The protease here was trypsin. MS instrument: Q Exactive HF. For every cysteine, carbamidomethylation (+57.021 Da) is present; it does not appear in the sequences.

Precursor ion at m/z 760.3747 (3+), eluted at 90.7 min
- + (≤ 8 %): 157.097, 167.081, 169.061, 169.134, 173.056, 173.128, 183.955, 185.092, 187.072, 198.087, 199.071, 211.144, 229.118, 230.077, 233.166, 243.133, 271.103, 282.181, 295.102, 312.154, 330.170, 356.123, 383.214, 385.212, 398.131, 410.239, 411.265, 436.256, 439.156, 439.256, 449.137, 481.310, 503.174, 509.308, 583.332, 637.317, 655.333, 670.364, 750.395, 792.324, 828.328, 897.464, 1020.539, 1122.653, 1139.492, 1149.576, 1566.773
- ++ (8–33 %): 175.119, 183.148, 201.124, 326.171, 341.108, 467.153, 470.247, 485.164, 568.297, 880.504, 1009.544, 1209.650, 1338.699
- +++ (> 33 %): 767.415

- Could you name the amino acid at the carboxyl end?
  Arginine, written R.

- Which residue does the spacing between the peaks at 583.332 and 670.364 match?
  The observed gap, 87.032, agrees with the residue mass of serine (S), 87.032.

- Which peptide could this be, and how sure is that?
  1. EGGDGSPLDLESLELPSLSAHR	99%

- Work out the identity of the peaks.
  internal-SP-CO	157.097
internal-SP-H2O	167.081
b2-H2O	169.061
internal-GD	173.056
internal-SL-CO	173.128
y1	175.119
internal-PL-CO	183.148
internal-SP	185.092
b2	187.072
internal-SL	201.124
internal-PL	211.144
internal-LD	229.118
internal-GGD	230.077
internal-LE	243.133
internal-PLD	326.171
b4-H2O	341.108
y3	383.214
b5-H2O	398.131
internal-PLDL	439.256
y4	470.247
b6-H2O	485.164
b6	503.174
internal-PLDLE	568.297
y5	583.332
internal-PLDLES	655.333
y6	670.364
y7-NH3	750.395
y7	767.415
b9	828.328
y8	880.504
y9	1009.544
b12-H2O	1139.492
y11	1209.650
y12	1338.699

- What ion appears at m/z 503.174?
  Ion b6 is the peak at m/z 503.174: the first 6 residues (EGGDGS), charge 1+.

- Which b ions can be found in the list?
  b2, b6 and b9.

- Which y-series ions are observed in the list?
  y1, y3, y4, y5, y6, y7, y8, y9, y11 and y12.

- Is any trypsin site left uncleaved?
  Missed cleavages: none.